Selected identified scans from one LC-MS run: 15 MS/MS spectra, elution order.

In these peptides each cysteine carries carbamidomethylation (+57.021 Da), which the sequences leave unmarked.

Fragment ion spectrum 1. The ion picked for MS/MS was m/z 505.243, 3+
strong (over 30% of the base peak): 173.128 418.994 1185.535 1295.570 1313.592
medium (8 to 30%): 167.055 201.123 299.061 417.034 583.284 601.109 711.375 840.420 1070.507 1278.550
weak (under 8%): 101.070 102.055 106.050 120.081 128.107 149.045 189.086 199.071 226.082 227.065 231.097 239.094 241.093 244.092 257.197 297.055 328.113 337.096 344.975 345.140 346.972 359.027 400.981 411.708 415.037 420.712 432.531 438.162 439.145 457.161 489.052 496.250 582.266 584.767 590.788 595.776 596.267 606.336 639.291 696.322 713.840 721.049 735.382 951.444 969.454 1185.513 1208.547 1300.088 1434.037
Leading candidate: SLQDTEEKSRSFS
Estimated confidence: 99%
Other contenders: nothing close
Peak identities: 101.070 immonium Q, 102.055 immonium E, 106.050 y1, 120.081 immonium F, 173.128 a2, 201.123 b2, 231.097 int TE, 244.092 int QD, 345.140 int QDT, 411.708 y7-H2O(2+), 420.712 y7(2+), 496.250 y4, 583.284 y5, 696.322 b12-NH3(2+), 711.375 y6, 713.840 y12(2+), 840.420 y7, 951.444 y8-H2O, 969.454 y8, 1070.507 y9, 1185.535 y10, 1295.570 y11-H2O, 1313.592 y11

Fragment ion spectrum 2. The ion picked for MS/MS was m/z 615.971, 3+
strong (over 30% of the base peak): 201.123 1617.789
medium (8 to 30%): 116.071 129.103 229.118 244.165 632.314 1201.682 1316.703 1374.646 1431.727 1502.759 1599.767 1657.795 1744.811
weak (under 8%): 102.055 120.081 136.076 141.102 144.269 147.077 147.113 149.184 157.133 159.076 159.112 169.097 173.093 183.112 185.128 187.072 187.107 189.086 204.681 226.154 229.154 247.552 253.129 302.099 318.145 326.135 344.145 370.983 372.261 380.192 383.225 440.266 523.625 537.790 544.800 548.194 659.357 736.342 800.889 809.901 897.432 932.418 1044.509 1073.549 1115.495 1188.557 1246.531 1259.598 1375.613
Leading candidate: DLDADDINSRVEMKPK
Estimated confidence: 99%
Other contenders: nothing close
Peak identities: 102.055 immonium E, 129.103 y1-H2O, 147.113 y1, 159.076 int DA-CO, 187.072 int DA, 201.123 a2, 226.154 y2-H2O, 229.118 b2, 244.165 y2, 302.099 int DAD, 326.135 b3-H2O, 344.145 b3, 372.261 y3, 544.800 y9(2+), 800.889 y14-NH3(2+), 1115.495 b10, 1201.682 y10, 1316.703 y11, 1431.727 y12, 1502.759 y13, 1599.767 y14-H2O, 1617.789 y14

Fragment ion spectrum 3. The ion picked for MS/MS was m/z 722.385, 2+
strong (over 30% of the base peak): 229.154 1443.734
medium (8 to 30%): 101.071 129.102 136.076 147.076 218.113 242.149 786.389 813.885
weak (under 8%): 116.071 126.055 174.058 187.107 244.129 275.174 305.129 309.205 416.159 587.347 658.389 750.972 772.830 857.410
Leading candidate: (ac)-MNQEKLAKLQAQ
Estimated confidence: 99%
Other contenders: nothing close
Peak identities: 101.071 immonium Q, 147.076 y1, 174.058 b1, 218.113 y2, 416.159 b3, 587.347 y5, 658.389 y6, 786.389 b6, 857.410 b7

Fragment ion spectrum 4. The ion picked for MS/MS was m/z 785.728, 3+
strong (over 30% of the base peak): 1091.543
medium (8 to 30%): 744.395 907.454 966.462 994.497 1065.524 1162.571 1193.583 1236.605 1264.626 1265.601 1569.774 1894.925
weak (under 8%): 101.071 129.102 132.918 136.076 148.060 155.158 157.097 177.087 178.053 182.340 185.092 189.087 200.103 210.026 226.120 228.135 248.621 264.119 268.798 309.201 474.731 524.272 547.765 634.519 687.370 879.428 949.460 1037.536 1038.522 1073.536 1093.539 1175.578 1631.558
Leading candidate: STNYRSLGSVQAPSYGARPVSSA
Estimated confidence: 99%
Other contenders: nothing close
Peak identities: 101.071 immonium Q, 136.076 immonium Y, 157.097 int PS-CO, 177.087 y2, 185.092 int PS, 189.087 b2, 200.103 int QA, 228.135 int VQ, 264.119 y3, 474.731 b9-H2O(2+), 524.272 b10-H2O(2+), 687.370 y7, 744.395 y8, 879.428 b8, 907.454 y9, 966.462 b9, 994.497 y10, 1037.536 b20-H2O(2+), 1065.524 b10, 1073.536 y11-H2O, 1091.543 y11, 1162.571 y12, 1175.578 b11-H2O, 1193.583 b11, 1264.626 b12

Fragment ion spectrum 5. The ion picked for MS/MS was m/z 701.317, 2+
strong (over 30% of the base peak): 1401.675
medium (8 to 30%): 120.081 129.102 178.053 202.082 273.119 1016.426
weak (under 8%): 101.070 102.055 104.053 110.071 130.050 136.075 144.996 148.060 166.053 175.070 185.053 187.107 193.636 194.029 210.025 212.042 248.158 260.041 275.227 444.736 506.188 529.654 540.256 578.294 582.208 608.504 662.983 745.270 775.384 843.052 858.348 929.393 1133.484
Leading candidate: SNAISALYCRCS
Estimated confidence: 99%
Other contenders: nothing close
Peak identities: 136.075 immonium Y, 185.053 b2-NH3, 202.082 b2, 273.119 b3, 582.208 y4, 745.270 y5, 858.348 y6, 929.393 y7, 1016.426 y8

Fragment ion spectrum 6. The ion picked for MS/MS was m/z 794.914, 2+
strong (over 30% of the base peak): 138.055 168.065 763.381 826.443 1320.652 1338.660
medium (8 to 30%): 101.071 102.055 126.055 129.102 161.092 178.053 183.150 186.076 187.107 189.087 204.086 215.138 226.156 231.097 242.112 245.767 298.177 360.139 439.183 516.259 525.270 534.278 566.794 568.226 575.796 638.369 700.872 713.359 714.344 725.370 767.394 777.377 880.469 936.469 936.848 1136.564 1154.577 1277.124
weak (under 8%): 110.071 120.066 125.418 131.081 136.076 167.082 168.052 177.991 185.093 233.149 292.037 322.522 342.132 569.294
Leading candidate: TSPGRVDLPGSSTTLT
Estimated confidence: 90%
Other contenders: nothing close
Peak identities: 102.055 y1-H2O, 120.066 y1, 161.092 a2, 189.087 b2, 215.138 y2-H2O, 233.149 y2, 242.112 int SPG, 525.270 b11-H2O(2+), 534.278 b11(2+), 700.872 y14(2+), 713.359 b7, 763.381 y8, 826.443 b8, 1136.564 b12-H2O, 1154.577 b12, 1338.660 b14-H2O

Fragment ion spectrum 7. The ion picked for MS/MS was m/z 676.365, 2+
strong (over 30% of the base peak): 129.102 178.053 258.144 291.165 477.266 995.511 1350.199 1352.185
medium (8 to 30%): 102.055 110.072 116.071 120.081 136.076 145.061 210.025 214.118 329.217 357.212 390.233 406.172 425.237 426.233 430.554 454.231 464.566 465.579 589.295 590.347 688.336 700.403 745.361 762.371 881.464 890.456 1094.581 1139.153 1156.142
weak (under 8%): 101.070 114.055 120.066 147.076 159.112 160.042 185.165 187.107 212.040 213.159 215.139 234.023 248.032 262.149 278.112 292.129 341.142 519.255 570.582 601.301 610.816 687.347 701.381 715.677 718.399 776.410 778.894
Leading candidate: SGLVNYQISVKGS
Estimated confidence: 99%
Other contenders: nothing close
Peak identities: 101.070 immonium Q, 136.076 immonium Y, 145.061 b2, 258.144 b3, 291.165 y3, 329.217 a4, 357.212 b4, 390.233 y4, 406.172 int NYQ, 454.231 b5-NH3, 477.266 y5, 519.255 int NYQI, 590.347 y6, 700.403 y7-H2O, 701.381 y7-NH3, 718.399 y7, 762.371 b7, 881.464 y8, 995.511 y9, 1094.581 y10

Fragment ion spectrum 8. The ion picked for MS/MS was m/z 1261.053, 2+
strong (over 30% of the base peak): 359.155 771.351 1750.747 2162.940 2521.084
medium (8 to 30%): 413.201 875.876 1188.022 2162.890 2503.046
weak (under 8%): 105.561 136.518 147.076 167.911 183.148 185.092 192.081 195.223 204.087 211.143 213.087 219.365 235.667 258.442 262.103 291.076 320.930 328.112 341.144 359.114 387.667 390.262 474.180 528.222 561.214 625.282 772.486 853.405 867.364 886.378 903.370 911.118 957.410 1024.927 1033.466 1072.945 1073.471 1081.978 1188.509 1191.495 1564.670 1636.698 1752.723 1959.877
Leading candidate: (pyro)-QDTEEKSRSFSASQADPLSDPDQ
Estimated confidence: 90%
Other contenders: nothing close
Peak identities: 147.076 y1, 183.148 int PL-CO, 185.092 int DP-CO, 211.143 int PL, 213.087 int DP, 262.103 y2, 328.112 b3, 341.144 y3-H2O, 359.155 y3, 413.201 int DPLS, 474.180 y4, 561.214 y5, 625.282 int PLSDPD, 771.351 y7, 867.364 b16-NH3(2+), 875.876 b16(2+), 886.378 y8, 1073.471 b20-NH3(2+), 1081.978 b20(2+), 1188.022 b22(2+), 1564.670 b14, 1750.747 b16, 2162.940 b20, 2521.084 p

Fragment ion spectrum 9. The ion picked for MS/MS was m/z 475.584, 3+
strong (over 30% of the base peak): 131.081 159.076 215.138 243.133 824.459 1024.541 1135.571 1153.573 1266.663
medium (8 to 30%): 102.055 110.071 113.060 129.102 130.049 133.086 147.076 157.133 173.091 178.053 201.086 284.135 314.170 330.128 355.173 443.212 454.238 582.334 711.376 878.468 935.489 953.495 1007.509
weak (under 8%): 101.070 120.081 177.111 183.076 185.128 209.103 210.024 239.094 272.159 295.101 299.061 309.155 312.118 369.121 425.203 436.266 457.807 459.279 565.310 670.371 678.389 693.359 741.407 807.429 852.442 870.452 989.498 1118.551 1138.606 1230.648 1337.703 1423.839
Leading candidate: SAIEAELEKVAHQ
Estimated confidence: 99%
Other contenders: nothing close
Peak identities: 101.070 immonium Q, 102.055 immonium E, 110.071 immonium H, 130.049 y1-NH3, 131.081 a2, 147.076 y1, 157.133 int AI-CO, 159.076 b2, 173.091 int EA-CO, 183.076 int EA-H2O, 185.128 int AI, 201.086 int EA, 209.103 int AH, 215.138 int IE-CO, 243.133 int IE, 272.159 b3, 284.135 y2, 312.118 int EAE-H2O, 314.170 int AIE, 330.128 int EAE, 355.173 y3, 436.266 int KVAH, 443.212 int IEAE, 454.238 y4, 565.310 y5-NH3, 582.334 y5, 693.359 y6-H2O, 711.376 y6, 807.429 y7-NH3, 824.459 y7, 935.489 y8-H2O, 953.495 y8, 1007.509 y9-NH3, 1024.541 y9, 1135.571 y10-H2O, 1153.573 y10, 1266.663 y11, 1337.703 y12

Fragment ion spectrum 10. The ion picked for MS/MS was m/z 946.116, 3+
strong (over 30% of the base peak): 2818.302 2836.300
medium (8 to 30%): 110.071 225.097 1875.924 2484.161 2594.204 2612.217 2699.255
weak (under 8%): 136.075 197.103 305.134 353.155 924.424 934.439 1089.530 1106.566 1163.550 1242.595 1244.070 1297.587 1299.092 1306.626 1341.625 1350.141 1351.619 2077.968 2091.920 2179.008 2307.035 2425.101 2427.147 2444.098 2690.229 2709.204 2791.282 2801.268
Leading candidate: HSQGTFTSDYSKYLDSRRAQDFVQ
Estimated confidence: 90%
Other contenders: nothing close
Peak identities: 110.071 immonium H, 136.075 immonium Y, 197.103 a2, 225.097 b2, 353.155 b3, 1089.530 y9-NH3, 1106.566 y9, 1163.550 y19(2+), 1242.595 y21(2+), 1306.626 y22(2+), 1341.625 y23-NH3(2+), 1350.141 y23(2+), 1875.924 y15, 2077.968 y17, 2179.008 y18, 2427.147 y20, 2444.098 b21, 2484.161 y21, 2594.204 y22-H2O, 2612.217 y22, 2690.229 b23, 2699.255 y23, 2836.300 p

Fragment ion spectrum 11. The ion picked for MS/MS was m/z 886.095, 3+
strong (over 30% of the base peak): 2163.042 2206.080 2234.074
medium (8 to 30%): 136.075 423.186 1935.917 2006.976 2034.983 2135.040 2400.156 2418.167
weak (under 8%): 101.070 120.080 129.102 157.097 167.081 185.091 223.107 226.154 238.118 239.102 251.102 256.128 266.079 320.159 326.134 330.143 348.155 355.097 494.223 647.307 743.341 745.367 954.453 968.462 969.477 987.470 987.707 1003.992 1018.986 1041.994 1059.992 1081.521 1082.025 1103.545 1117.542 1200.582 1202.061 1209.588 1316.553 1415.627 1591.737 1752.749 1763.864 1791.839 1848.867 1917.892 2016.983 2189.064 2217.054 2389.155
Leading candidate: (ac)-SFTTRSTFSTNYRSLGSVQAPSYG
Estimated confidence: 90%
Other contenders: nothing close
Peak identities: 101.070 immonium Q, 120.080 immonium F, 136.075 immonium Y, 157.097 int PS-CO, 167.081 int PS-H2O, 185.091 int PS, 223.107 int SY-CO, 238.118 int APS-H2O, 239.102 y2, 251.102 int SY, 256.128 int APS, 326.134 y3, 330.143 int PSY-H2O, 348.155 int PSY, 423.186 y4, 494.223 y5, 968.462 b17(2+), 1082.025 b19(2+), 1117.542 b20(2+), 1200.582 b22-H2O(2+), 1209.588 b22(2+), 1591.737 b13, 1848.867 b16, 1917.892 b17-H2O, 1935.917 b17, 2006.976 a18, 2016.983 b18-H2O, 2034.983 b18, 2135.040 a19, 2163.042 b19, 2206.080 a20, 2217.054 b20-NH3, 2234.074 b20, 2400.156 b22-H2O, 2418.167 b22

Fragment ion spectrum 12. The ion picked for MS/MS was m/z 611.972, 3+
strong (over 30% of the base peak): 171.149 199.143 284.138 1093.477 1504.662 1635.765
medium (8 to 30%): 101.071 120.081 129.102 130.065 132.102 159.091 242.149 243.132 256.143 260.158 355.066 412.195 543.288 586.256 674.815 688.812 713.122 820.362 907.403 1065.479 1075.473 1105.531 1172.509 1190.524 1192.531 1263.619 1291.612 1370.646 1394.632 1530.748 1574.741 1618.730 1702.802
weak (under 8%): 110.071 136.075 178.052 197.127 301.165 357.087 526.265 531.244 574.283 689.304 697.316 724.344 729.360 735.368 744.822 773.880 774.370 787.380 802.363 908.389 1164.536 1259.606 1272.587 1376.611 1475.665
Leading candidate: VVGGEDARPHSWPWQI
Estimated confidence: 90%
Other contenders: nothing close
Peak identities: 101.071 immonium Q, 110.071 immonium H, 132.102 y1, 159.091 immonium W, 171.149 a2, 199.143 b2, 242.149 y2-H2O, 243.132 y2-NH3, 260.158 y2, 412.195 int PWQ, 526.265 y4-NH3, 543.288 y4, 729.360 y5, 1105.531 b11, 1263.619 a12, 1291.612 b12, 1370.646 b13-H2O, 1574.741 b14, 1618.730 y14-NH3, 1635.765 y14, 1702.802 b15

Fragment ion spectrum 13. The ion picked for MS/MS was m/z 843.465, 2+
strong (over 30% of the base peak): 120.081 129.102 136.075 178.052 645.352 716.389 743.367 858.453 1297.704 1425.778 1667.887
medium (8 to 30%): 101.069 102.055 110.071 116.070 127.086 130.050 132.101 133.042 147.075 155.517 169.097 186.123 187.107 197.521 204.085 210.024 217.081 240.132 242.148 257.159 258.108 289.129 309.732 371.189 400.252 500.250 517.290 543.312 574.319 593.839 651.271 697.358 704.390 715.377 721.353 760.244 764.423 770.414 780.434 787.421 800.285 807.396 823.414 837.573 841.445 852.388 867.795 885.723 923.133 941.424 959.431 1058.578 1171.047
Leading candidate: (pyro)-QFLQKSLAAAAGKQEL
Estimated confidence: 99%
Other contenders: nothing close
Peak identities: 101.069 immonium Q, 102.055 immonium E, 120.081 immonium F, 132.101 y1, 257.159 int AGK, 371.189 y3-H2O, 400.252 int KSLA, 500.250 b4, 517.290 y4, 574.319 y5, 593.839 y12(2+), 645.352 y6, 697.358 b6-H2O, 704.390 b14-H2O(2+), 715.377 b6, 716.389 y7, 770.414 y8-NH3, 787.421 y8, 841.445 y9-NH3, 858.453 y9, 1058.578 y11, 1297.704 b13, 1425.778 b14

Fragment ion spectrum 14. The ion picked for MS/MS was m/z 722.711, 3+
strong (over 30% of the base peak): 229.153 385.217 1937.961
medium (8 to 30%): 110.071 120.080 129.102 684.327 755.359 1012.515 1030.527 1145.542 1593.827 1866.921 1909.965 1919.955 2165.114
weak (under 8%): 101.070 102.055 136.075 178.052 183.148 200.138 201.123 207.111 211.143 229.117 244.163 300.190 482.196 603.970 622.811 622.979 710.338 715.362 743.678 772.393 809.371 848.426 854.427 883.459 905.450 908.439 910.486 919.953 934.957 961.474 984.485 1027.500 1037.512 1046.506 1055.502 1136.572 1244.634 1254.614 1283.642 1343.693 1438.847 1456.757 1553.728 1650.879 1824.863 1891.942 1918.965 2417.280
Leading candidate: RLDPSDAKFVDVIHTDGAPI
Estimated confidence: 99%
Other contenders: nothing close
Peak identities: 110.071 immonium H, 120.080 immonium F, 200.138 int AK, 201.123 int LD-CO, 211.143 y2-H2O, 229.117 int LD, 229.153 y2, 300.190 y3, 385.217 b3, 622.811 b11(2+), 684.327 b6, 710.338 y7, 755.359 b7, 883.459 b8, 905.450 b16(2+), 1012.515 b9-H2O, 1030.527 b9, 1037.512 y10, 1136.572 y11, 1244.634 b11, 1283.642 y12, 1343.693 b12, 1456.757 b13, 1593.827 b14, 1866.921 b17, 1909.965 a18, 1919.955 b18-H2O, 1937.961 b18

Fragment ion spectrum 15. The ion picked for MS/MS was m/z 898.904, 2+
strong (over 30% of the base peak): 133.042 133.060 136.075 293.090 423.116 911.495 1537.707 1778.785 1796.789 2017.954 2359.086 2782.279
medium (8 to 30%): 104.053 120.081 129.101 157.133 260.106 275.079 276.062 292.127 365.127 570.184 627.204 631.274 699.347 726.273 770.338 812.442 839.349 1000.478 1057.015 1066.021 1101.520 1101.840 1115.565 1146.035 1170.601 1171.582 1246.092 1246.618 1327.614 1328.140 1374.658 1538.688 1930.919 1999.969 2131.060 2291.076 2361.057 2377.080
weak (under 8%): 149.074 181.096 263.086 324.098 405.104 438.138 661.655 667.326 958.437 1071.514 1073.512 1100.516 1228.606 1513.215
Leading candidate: MQPKEICALVGFCDE
Estimated confidence: 99%
Other contenders: nothing close
Peak identities: 104.053 immonium M, 120.081 immonium F, 133.042 immonium C(cam), 260.106 b2, 263.086 y2, 405.104 y3-H2O, 423.116 y3, 570.184 y4, 627.204 y5, 726.273 y6, 839.349 y7, 958.437 b8, 1071.514 b9, 1170.601 b10, 1374.658 b12, 1537.707 y13, 1796.789 p

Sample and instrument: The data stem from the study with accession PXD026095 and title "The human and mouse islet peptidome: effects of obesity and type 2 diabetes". The study covers Homo sapiens and Mus musculus. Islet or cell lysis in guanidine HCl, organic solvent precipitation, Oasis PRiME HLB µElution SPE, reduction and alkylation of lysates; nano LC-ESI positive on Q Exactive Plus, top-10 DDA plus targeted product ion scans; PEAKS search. Digestion protocol: none (no protease).